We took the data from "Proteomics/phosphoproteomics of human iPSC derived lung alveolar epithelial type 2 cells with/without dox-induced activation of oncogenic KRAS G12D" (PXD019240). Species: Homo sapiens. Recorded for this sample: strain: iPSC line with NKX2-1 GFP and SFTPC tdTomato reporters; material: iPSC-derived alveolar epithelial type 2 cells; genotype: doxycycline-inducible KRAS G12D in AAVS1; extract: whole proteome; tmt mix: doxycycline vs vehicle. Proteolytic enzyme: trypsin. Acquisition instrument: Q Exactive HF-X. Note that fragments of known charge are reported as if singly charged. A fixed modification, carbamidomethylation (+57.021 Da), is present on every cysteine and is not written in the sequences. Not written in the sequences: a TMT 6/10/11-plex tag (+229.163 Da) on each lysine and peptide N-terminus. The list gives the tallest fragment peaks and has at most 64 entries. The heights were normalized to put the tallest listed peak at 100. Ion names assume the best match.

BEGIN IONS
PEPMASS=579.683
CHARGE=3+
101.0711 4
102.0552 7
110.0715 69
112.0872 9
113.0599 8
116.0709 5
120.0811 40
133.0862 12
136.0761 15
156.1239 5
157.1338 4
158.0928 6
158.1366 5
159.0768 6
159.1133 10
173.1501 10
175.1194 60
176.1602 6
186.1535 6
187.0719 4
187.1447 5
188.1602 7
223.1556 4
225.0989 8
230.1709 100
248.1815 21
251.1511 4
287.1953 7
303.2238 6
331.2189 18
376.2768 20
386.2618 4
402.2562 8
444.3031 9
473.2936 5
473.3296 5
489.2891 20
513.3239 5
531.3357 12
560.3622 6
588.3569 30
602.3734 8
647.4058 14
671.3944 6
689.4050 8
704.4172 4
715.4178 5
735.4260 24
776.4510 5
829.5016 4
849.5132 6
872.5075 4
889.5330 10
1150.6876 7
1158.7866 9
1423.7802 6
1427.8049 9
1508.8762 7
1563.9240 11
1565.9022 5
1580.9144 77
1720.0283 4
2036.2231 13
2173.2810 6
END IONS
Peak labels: y1 +R 175.12, y3 +KD 647.41, y4 +E 776.45, y5 +L 889.53, b1 +T 331.22, b2 +A 402.26, b3 +S 489.29, b4 +V 588.36, b5 +F 735.43, y1-NH3 158.09, y5-NH3 872.51, a1 303.22, a4 560.36, LEKD internal 715.42, immonium E 102.06, immonium R-NH3 112.09, immonium F 120.08, intact tag 230.17
Matches:
1) TASVFLLEKDR (confidence 0.99)
Formula: C73[13C]8H135N17[15N]2O22 | Theoretical neutral mass: 1736.0238 Da | Explained intensity: 44% | Cleavages seen: 9 of 10 | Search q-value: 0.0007 | Source protein: THO complex subunit 3 (THOC3, Q96J01) | Precursor neutral mass: 1736.027 Da